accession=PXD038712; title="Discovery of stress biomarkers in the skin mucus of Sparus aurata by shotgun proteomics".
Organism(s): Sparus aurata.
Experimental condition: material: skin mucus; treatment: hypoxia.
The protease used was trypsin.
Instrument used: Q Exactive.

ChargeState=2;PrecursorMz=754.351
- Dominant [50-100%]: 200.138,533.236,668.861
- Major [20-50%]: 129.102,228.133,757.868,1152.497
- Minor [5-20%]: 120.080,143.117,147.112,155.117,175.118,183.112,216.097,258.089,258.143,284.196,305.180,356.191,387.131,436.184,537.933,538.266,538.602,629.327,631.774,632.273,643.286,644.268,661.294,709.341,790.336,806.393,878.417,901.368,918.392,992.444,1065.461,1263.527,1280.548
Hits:
  NLQSFQEQPC(cam)EK - fairly confident
Modified residues: carbamidomethylation on C10 | Formula: C63H98N18O23S | Matched intensity: 64% | Backbone bonds with an ion: 9 of 11 | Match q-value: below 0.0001 | Protein match: Ubiquitin protein ligase E3 component n-recognin 4 (UBR4, A0A671TLH6) | Position in protein: 4923-4934 | Observed mass: 1506.687 Da
Peak identities: 120.080 [imm F]; 129.102 [y(1)-H2O]; 147.112 [y(1)]; 200.138 [a(2)]; 216.097 [QS internal]; 228.133 [b(2)]; 258.089 [PC(cam) internal]; 258.143 [y(2)-H2O]; 356.191 [b(3)]; 387.131 [PC(cam)E internal]; 436.184 [y(3)]; 533.236 [y(4)]; 631.774 [y(10)-H2O^2+]; 632.273 [y(10)-H2O^2+ isotope]; 643.286 [y(5)-H2O]; 644.268 [y(5)-NH3]; 661.294 [y(5)]; 790.336 [y(6)]; 901.368 [y(7)-NH3]; 918.392 [y(7)]; 1065.461 [y(8)]; 1152.497 [y(9)]; 1263.527 [y(10)-NH3]; 1280.548 [y(10)]